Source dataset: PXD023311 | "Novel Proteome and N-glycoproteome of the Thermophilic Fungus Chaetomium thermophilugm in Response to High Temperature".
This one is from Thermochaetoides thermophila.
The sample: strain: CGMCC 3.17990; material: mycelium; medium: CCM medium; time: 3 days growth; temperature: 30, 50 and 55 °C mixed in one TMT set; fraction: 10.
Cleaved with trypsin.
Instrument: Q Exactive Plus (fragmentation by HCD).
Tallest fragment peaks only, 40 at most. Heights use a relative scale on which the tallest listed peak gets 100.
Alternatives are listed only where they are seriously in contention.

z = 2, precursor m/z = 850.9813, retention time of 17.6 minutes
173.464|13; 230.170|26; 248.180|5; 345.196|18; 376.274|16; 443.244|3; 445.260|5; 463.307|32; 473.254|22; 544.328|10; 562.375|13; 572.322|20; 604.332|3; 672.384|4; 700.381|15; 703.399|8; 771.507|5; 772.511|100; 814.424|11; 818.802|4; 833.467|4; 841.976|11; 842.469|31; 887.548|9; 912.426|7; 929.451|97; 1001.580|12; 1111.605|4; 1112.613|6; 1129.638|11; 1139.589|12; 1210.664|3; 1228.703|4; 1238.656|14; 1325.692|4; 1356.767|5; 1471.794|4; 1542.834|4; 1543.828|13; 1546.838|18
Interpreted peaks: [(376.27, "y1 +K(tmt)"), (463.31, "y2 +S"), (562.38, "y3 +V"), (772.51, "y5 +PL"), (1001.58, "y7 +ND"), (1129.64, "y8 +Q"), (1228.70, "y9 +V"), (1356.77, "y10 +Q"), (345.20, "b1 +(tmt)-D"), (473.25, "b2 +Q"), (572.32, "b3 +V"), (700.38, "b4 +Q"), (814.42, "b5 +N"), (929.45, "b6 +D"), (1139.59, "b8 +PL"), (1238.66, "b9 +V"), (1325.69, "b10 +S"), (1112.61, "y8-NH3"), (912.43, "b6-NH3"), (445.26, "a2"), (544.33, "a3"), (672.38, "a4"), (1210.66, "a9"), (841.98, "p-H2O 2+"), (842.47, "p-NH3 2+"), (230.17, "whole tag")]
Proposed peptide: (tmt)-DQVQNDPLVSK(tmt)
P(correct): 0.99
Bond coverage: 9 of 10
Source protein: Calcium-transporting ATPase (CTHT_0054200, G0SBN4)
Residues: 556-566
Taxon: Chaetomium thermophilum